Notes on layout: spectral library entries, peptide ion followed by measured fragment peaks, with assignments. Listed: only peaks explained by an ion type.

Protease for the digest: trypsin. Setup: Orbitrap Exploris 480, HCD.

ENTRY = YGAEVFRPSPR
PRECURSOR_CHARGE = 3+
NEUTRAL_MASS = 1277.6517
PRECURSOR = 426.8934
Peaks
102.06 <190> [imm E] 136.08 <873> [imm Y] 300.16 <115> [int(AEV)]
429.75 <92> [y7 2+] 456.26 <77> [y4] 494.28 <85> [y8 2+]
529.79 <223> [y9 2+] 558.30 <999> [y10 2+] 742.40 <65> [y6-NH3]
P(correct): 99%

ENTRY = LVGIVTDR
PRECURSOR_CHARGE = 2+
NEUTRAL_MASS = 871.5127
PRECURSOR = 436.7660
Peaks
143.12 <33> [int(GI-CO)] 158.09 <11> [y1-NH3] 171.11 <13> [int(GI)]
175.12 <117> [y1] 185.17 <467> [a2] 213.16 <130> [b2]
270.18 <90> [b3] 290.15 <11> [y2] 374.17 <27> [y3-NH3]
391.20 <54> [y3] 473.24 <12> [y4-NH3] 490.26 <212> [y4]
603.35 <48> [y5] 643.35 <19> [y6-NH3] 660.37 <999> [y6]
759.44 <117> [y7]
P(correct): 99%

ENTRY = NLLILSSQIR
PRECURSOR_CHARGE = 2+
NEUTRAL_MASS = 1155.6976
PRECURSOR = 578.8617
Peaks
175.12 <101> [y1] 199.18 <67> [int(LL-CO)] 200.14 <610> [a2]
227.18 <62> [int(LL)] 228.14 <404> [b2] 313.23 <54> [a3]
323.21 <57> [b3-H2O] 341.22 <539> [b3] 503.30 <117> [y4]
590.33 <400> [y5] 703.41 <909> [y6] 816.50 <999> [y7]
929.58 <704> [y8]
P(correct): 99%